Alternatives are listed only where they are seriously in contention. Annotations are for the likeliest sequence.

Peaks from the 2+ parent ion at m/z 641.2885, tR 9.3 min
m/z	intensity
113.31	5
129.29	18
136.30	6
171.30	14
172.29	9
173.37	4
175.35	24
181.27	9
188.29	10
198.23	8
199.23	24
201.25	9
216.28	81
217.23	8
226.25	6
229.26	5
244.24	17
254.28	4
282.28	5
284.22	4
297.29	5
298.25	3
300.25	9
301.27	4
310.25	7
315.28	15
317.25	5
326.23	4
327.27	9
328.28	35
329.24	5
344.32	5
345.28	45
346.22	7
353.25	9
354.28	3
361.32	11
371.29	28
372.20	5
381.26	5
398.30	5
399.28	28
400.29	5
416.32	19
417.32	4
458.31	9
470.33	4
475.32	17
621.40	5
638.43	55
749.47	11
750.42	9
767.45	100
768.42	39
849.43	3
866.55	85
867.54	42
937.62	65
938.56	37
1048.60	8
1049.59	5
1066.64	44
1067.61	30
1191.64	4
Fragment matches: y1 = 175.35; y3 = 361.32; y4 = 475.32; y5 = 638.43; y6 = 767.45; y7 = 866.55; y8 = 937.62; y9 = 1066.64; b2 = 216.28; b3 = 345.28; b4 = 416.32; y3-NH3 = 344.32; y4-NH3 = 458.31; y5-NH3 = 621.40; y6-H2O = 749.47; y7-NH3 = 849.43; y9-H2O = 1048.60; b2-H2O = 198.23; b2-NH3 = 199.23; b3-H2O = 327.27; b3-NH3 = 328.28; b4-H2O = 398.30; b4-NH3 = 399.28; a2 = 188.29; a3 = 317.25; Imm-Y = 136.30; b4-NH3 isotope = 400.29; b4 isotope = 417.32; y6 isotope = 768.42; y7 isotope = 867.54; y8 isotope = 938.56; y9 isotope = 1067.61
Best match: TNEAVEYNGER (prob. 99%)
Modifications: none; Formula: C52H80N16O22; Calculated monoisotopic mass: 1280.5633 Da; Precursor error: -0.7 ppm; Share of listed intensity explained: 78%; Bond coverage: 8 of 10; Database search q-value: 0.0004; Source protein: Protein disulfide-isomerase (LOC551435, A0A7M7SQD3); Cleavage: one end was not made by the enzyme

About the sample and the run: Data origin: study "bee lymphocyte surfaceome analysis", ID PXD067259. The sample analysed here came from Apis mellifera. Experimental condition: material: hemocytes; extract: cell-surface tryptic shaving peptides. The peptides result from digestion with trypsin. These are HCD spectra acquired on Orbitrap Exploris 240. Expect fragment mass errors of up to 0.5 m/z.